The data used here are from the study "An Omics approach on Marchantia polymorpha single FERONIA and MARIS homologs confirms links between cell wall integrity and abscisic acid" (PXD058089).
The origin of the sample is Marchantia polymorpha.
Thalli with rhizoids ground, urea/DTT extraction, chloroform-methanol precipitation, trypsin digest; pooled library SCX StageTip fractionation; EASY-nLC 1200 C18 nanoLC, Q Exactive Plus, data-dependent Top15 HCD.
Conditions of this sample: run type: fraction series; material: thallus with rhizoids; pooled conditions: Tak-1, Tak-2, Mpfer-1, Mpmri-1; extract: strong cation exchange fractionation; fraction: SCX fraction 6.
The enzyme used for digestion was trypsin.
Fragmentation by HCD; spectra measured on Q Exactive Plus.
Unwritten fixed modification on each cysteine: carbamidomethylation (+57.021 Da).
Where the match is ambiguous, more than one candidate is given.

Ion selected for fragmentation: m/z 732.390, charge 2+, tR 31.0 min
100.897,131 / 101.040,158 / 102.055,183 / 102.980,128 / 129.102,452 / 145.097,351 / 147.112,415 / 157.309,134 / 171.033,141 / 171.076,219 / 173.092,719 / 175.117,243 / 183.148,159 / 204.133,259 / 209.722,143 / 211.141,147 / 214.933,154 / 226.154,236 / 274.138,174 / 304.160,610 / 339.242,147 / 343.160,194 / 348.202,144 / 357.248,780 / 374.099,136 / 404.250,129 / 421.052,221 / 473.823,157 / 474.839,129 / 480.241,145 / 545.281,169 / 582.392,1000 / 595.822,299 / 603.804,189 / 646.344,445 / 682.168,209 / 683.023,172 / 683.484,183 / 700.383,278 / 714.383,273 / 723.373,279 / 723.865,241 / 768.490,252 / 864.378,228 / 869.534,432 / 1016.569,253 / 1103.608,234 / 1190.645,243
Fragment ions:
y1	147.112
y3	357.248
y5	582.392
y7	768.490
y8	869.534
y9	1016.569
y10	1103.608
y11	1190.645
y11^2	595.822
y12^2	646.344
b2	173.092
b3	274.138
y1-H2O	129.102
b4-H2O	343.160
b9-H2O	864.378
a2	145.097
precursor-H2O^2	723.373
precursor-NH3^2	723.865
int(PL-CO)	183.148
int(PL)	211.141
int(PK)	226.154
Peptide matches:
- TATSSM(ox)TSVPKPLK, 0.99
PTMs: oxidation on M6; Calculated monoisotopic mass: 1462.7701 Da; Matched intensity: 59%; Bond coverage: 9 of 13; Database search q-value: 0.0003; Residues the ladder does not order: T1-A2, S8-V9, P10-K11, P12-L13